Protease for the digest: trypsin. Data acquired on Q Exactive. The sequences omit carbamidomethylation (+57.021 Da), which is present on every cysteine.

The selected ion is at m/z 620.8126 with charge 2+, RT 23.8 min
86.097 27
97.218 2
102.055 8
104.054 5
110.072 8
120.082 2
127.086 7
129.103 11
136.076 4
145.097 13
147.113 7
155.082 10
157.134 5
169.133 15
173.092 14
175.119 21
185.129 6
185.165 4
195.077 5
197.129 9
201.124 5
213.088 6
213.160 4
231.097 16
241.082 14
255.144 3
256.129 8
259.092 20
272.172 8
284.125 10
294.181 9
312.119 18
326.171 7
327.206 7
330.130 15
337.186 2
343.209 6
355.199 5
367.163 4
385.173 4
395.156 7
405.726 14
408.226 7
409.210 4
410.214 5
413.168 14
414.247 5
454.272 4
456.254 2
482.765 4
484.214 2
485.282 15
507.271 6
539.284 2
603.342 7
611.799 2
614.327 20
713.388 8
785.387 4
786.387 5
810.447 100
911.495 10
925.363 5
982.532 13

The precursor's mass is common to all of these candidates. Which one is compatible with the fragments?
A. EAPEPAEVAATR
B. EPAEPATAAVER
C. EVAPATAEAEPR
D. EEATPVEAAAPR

Result: D, EEATPVEAAAPR.

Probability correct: 0.99
Interpreted peaks: 102.06 -> a1, 145.10 -> internal-AT-CO, 155.08 -> internal-AT-H2O, 169.13 -> internal-PV-CO, 173.09 -> internal-AT, 175.12 -> y1, 197.13 -> internal-PV, 231.10 -> a2, 241.08 -> b2-H2O, 255.14 -> y2-NH3, 259.09 -> b2, 272.17 -> y2, 312.12 -> b3-H2O, 326.17 -> internal-PVE, 330.13 -> b3, 343.21 -> y3, 405.73 -> y8²⁺, 413.17 -> b4-H2O, 414.25 -> y4, 456.25 -> y9²⁺, 482.77 -> y10-H2O²⁺, 485.28 -> y5, 539.28 -> internal-PVEAAA, 614.33 -> y6, 713.39 -> y7, 810.45 -> y8, 911.50 -> y9, 982.53 -> y10